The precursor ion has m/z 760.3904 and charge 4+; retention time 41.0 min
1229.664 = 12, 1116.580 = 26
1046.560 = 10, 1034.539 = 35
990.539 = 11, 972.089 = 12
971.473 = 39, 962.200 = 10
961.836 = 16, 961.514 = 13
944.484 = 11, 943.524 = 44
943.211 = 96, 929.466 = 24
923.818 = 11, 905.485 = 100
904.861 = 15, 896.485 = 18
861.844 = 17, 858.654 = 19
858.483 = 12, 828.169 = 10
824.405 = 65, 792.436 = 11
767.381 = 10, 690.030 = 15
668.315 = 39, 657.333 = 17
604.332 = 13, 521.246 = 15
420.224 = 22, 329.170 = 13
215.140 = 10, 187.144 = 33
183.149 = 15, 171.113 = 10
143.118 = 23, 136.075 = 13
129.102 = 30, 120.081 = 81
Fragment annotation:
mz,ion
120.08,immonium F
824.41,b7
971.47,b8
668.32,b5
1034.54,y18^2+
129.10,y1-H2O
929.47,y16^2+
420.22,y3
521.25,b4
690.03,y18^3+
136.08,immonium Y
767.38,b6
1046.56,y9
Proposed sequence: RYSNFVGFPLNFNGEHINTVQAIWSK [45%]; alternatively RYSNFVGFPINFNGEHINTVQAIWSK [45%]
Neutral mass: 3037.532 Da

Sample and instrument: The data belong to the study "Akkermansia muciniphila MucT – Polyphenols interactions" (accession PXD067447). The sample derives from Akkermansia muciniphila ATCC BAA-835. Experimental condition: strain: MucT (ATCC BAA-835); material: cells; medium: basal medium; treatment: vehicle control; time: 21 h. Proteolysis was carried out with trypsin. Which instrument and fragmentation? Orbitrap Exploris 480 and HCD.